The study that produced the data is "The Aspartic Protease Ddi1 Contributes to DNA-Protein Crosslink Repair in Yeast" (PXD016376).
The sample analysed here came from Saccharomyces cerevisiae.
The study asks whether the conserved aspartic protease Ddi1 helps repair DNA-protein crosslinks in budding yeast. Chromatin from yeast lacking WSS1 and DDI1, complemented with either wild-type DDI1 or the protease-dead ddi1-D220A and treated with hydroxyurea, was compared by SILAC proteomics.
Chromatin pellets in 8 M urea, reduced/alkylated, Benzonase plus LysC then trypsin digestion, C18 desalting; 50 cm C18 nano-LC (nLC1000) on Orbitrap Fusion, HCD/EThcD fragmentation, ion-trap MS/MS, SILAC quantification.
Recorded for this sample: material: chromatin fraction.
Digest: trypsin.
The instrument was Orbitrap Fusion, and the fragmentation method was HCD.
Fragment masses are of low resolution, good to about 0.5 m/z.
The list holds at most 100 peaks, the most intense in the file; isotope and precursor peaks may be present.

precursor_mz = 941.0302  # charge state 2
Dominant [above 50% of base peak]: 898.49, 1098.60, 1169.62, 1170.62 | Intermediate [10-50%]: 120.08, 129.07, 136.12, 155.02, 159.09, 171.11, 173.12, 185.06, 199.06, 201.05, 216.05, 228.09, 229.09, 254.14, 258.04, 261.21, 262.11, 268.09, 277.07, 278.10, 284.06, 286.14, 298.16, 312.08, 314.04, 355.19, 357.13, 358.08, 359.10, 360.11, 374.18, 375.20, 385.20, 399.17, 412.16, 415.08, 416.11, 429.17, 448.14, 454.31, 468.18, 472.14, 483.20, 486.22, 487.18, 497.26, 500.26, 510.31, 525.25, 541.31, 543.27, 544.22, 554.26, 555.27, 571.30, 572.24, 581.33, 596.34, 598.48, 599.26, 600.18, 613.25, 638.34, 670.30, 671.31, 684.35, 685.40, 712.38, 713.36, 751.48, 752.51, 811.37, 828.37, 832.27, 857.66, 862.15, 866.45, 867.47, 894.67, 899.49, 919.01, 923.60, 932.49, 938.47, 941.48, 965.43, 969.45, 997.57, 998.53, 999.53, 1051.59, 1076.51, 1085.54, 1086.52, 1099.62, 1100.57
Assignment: IGPMEAIATVFPVTGLVR[Label:13C(6)15N(4)]
Est. probability: 99%
Could also be: nothing close
Protein match: 5'-3' exoribonuclease 1 (XRN1, P22147)
Location: 861-878
Neutral mass: 1880.046 Da
Order taken from the database: I1-G2, E5-A6, P12-V13, G15-L16
Explained peaks: y8 (898.49), y10 (1098.60), y11 (1169.62), y11 M+1 (1170.62), y10 M+1 (1099.62), y9 (997.57), y8 M+1 (899.49), y7 (751.48), b6 (599.26), a6 (571.30), immonium F (120.08), y9 M+1 (998.53), b7 (712.38), y1 (185.06), b9-H2O (866.45), b6-H2O (581.33), y2 (284.06), y4 (454.31), a7 (684.35), y5 (555.27), a5 (500.26), b3 (268.09), b2 (171.11), b4 (399.17), b9-H2O M+1 (867.47), b10-H2O (965.43)